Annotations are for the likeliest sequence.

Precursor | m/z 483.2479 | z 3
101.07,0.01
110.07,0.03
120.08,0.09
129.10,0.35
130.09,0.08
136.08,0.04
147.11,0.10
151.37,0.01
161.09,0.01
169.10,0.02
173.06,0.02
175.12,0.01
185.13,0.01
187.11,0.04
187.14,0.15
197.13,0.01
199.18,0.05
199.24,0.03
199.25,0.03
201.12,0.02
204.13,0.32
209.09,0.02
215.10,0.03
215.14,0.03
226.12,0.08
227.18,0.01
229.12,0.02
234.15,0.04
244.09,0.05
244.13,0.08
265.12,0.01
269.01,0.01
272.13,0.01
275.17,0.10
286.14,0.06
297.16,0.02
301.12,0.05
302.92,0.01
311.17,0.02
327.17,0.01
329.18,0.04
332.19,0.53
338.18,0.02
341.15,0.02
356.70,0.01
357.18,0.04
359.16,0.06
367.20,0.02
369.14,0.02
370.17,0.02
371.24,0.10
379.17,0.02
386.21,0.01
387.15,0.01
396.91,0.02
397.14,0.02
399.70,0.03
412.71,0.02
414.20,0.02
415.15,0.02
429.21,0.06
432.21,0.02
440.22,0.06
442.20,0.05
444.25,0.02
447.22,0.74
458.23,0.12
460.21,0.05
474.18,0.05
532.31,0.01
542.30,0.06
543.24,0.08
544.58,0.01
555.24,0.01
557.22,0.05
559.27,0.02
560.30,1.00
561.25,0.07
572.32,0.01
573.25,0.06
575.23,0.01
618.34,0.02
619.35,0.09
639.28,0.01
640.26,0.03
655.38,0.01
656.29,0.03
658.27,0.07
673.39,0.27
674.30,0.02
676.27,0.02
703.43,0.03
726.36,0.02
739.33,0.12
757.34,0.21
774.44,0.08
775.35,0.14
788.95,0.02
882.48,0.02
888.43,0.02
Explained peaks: {"147.11": "y1 +K", "204.13": "y2 +G", "275.17": "y3 +A", "332.19": "y4 +G", "447.22": "y5 +D", "560.30": "y6 +I", "673.39": "y7 +I", "774.44": "y8 +T", "215.10": "b2 +VD", "458.23": "b4 +KD", "573.25": "b5 +N[Deamidated]", "674.30": "b6 +T", "775.35": "b7 +T", "888.43": "b8 +I", "129.10": "y1-H2O", "130.09": "y1-NH3", "429.21": "y5-H2O", "542.30": "y6-H2O", "655.38": "y7-H2O", "440.22": "b4-H2O", "555.24": "b5-H2O", "656.29": "b6-H2O", "757.34": "b7-H2O", "379.17": "b7-H2O++", "187.11": "a2", "173.06": "int DG", "187.14": "int TI-CO", "197.13": "int TI-H2O", "199.18": "int II-CO", "201.12": "int ID-CO", "215.14": "int TI", "227.18": "int II", "229.12": "int ID", "244.09": "int DGA", "244.13": "int DK", "286.14": "int IDG", "301.12": "int DGAG", "357.18": "int IDGA", "359.16": "int DKD", "460.21": "int KDN[Deamidated]T", "474.18": "int DKDN[Deamidated]"}
Leading candidate: VDKDN[Deamidated]TTIIDGAGK, 0.99
PTMs: deamidation on N5
Elemental formula: C60H102N16O25
Precursor mass error: +1.2 ppm
Bonds covered: 11 of 13
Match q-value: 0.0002
Neutral mass: 1446.722 Da
Order taken from the database: V1-D2, K3-D4

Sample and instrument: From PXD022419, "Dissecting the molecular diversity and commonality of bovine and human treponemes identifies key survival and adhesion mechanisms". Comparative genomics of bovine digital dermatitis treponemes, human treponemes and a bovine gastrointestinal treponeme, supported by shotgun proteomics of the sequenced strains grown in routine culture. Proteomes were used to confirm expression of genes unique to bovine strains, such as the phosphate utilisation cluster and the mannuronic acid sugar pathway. The sample: organism: Treponema phagedenis; material: cell pellet. The proteins underwent trypsin digestion. These spectra were measured on Q Exactive.